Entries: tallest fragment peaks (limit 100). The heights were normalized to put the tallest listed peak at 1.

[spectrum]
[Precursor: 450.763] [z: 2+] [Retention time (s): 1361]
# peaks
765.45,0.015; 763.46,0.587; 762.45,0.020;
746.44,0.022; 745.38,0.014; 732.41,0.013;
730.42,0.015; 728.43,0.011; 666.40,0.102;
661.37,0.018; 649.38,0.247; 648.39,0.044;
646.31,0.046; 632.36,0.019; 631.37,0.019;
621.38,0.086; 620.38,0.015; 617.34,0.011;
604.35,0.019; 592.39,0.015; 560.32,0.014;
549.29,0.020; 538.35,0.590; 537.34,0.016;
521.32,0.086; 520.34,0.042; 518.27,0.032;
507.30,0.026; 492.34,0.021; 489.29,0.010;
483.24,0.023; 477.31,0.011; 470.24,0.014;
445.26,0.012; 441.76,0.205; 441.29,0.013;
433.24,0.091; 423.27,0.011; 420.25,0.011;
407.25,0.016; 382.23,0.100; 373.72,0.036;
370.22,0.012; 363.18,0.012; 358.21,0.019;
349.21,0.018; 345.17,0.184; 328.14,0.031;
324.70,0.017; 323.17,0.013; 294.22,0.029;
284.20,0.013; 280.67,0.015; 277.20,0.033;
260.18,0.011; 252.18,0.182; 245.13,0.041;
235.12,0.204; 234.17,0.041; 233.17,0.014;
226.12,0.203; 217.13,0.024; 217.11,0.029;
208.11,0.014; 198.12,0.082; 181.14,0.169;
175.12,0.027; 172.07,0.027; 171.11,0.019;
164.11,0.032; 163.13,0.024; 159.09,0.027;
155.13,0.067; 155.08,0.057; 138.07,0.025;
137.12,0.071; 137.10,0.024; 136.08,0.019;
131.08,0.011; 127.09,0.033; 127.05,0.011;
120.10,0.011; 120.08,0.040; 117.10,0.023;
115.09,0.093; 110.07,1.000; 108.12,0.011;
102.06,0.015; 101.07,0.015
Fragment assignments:
y1 +R[+6.0201]: 181.14
y2 +L: 294.22
y3 +F: 441.29
y4 +P: 538.35
y5 +Q: 666.40
y6 +P: 763.46
y6++: 382.23
b2 +HP: 235.12
b3 +Q: 363.18
y1-H2O: 163.13
y1-NH3: 164.11
y2-NH3: 277.20
y4-H2O: 520.34
y4-NH3: 521.32
y5-NH3: 649.38
y6-NH3: 746.44
y6-NH3++: 373.72
b2-H2O: 217.11
b3-H2O: 345.17
precursor-H2O++: 441.76
PQ-CO internal: 198.12
PQ internal: 226.12
PF internal: 245.13
PQP internal: 323.17
PFL internal: 358.21
PQPF internal: 470.24
imm Q: 101.07
imm H: 110.07
imm F: 120.08
Interpretation: HPQPFLR[+6.0201] (99%)
Chemical formula: C36[13C]6H63N13O9
Calculated mass: 899.5073 Da
Explained intensity: 72%
Backbone bonds with an ion: 6 of 6
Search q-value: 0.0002
Precursor neutral mass: 899.511 Da
Residues whose order the peaks leave open: none

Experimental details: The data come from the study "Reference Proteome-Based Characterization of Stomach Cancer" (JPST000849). The sample was taken from Homo sapiens. Recorded for this sample: strain: SNU-16; material: cells; health: stomach cancer; fraction: fraction 6. The digesting enzyme was trypsin. Instrument: Q Exactive; fragmentation: HCD.